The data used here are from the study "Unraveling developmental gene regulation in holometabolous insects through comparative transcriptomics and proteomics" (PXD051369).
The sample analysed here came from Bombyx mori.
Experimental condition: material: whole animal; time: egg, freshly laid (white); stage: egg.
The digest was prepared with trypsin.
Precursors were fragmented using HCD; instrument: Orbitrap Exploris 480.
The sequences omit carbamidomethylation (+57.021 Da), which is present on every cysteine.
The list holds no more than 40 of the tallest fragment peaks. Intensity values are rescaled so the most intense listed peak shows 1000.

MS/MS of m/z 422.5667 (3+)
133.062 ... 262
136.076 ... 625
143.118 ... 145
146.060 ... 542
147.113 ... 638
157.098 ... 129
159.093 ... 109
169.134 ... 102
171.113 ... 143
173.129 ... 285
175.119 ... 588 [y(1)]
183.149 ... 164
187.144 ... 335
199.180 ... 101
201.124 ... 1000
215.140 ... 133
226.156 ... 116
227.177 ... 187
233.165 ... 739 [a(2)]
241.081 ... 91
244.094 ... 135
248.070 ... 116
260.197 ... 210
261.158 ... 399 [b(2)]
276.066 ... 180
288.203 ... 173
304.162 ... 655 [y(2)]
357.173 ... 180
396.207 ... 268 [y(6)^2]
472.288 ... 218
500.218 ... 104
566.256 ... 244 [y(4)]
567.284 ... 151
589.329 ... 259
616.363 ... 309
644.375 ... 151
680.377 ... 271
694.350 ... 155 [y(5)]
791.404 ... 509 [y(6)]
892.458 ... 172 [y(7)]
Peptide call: IFITPKFDER (high, 99%)
Modified residues: none; Formula: C60H92N14O16; Theoretical neutral mass: 1264.6816 Da; Mass error: -2.6 ppm; Intensity explained: 33%; Order not shown by the fragments: I1-F2, F7-D8